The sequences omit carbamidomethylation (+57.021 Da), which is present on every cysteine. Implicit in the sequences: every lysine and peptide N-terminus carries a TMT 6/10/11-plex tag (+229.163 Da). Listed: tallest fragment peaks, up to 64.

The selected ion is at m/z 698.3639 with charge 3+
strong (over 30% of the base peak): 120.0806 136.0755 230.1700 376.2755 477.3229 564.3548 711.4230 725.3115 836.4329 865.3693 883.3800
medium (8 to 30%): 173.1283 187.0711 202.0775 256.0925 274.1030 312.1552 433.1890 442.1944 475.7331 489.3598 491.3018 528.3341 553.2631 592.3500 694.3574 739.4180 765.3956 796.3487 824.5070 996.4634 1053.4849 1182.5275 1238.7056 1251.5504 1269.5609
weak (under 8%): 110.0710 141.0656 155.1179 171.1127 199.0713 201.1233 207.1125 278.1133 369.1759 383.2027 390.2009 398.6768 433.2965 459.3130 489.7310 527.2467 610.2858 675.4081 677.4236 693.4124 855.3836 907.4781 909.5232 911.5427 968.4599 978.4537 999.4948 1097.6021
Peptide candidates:
1. CYGDASLGESIFSTK (prob. 0.90)
Theoretical neutral mass: 2092.0553 Da; Explained intensity: 73%; From protein: FAD-binding oxidoreductase (EG352_20970, A0A4U8VQL1); Observed mass: 2092.070 Da; Order taken from the database: none
Interpreted peaks: 376.2755 y1; 477.3229 y2; 564.3548 y3; 711.4230 y4; 824.5070 y5; 911.5427 y6; 1097.6021 y8; 390.2009 b1; 553.2631 b2; 610.2858 b3; 725.3115 b4; 796.3487 b5; 883.3800 b6; 996.4634 b7; 1053.4849 b8; 1182.5275 b9; 1269.5609 b10; 459.3130 y2-H2O; 693.4124 y4-H2O; 865.3693 b6-H2O; 978.4537 b7-H2O; 1251.5504 b10-H2O; 855.3836 a6; 171.1127 int. LG; 173.1283 int. SL-CO; 187.0711 int. DA; 201.1233 int. SL; 256.0925 int. DAS-H2O; 274.1030 int. DAS; 120.0806 imm. F; 136.0755 imm. Y; 230.1700 tag ion

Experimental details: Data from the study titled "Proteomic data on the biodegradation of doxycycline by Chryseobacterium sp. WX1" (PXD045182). Organism(s): Chryseobacterium sp. P567. Sample conditions: strain: WX1; material: cells; time: 24 h; medium: doxycycline degradation medium. Enzyme used for proteolysis: trypsin. Run on Orbitrap Exploris 480, fragmented with HCD.